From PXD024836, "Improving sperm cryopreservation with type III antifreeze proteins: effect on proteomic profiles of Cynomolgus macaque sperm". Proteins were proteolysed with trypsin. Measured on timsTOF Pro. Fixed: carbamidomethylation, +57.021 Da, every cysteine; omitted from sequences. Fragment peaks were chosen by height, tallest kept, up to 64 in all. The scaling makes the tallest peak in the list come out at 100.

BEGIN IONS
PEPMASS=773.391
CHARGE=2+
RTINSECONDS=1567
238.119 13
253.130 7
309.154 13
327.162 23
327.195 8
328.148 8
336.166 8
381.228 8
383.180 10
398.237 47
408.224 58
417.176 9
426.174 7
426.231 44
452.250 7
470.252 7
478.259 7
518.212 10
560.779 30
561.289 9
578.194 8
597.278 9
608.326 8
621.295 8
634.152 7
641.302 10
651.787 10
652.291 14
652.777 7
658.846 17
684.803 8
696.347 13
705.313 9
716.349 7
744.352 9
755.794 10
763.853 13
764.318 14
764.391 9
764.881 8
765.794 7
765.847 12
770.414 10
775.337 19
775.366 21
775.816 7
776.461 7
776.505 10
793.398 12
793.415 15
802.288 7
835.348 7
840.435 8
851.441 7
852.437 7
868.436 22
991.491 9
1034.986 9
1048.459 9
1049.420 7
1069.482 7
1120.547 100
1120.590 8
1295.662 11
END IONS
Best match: APASVPETPTAVTAPH - 0.60
Observed mass: 1544.767 Da
Annotation:
y2: 253.13
b4-H2O: 309.15
b4: 327.16
internal PET: 328.15
a5: 398.24
b5-H2O: 408.22
b5: 426.23
y11^2: 560.78
internal PETPTA: 597.28
p-H2O^2: 764.39
p-NH3^2: 764.88
y8: 793.42
y11: 1120.55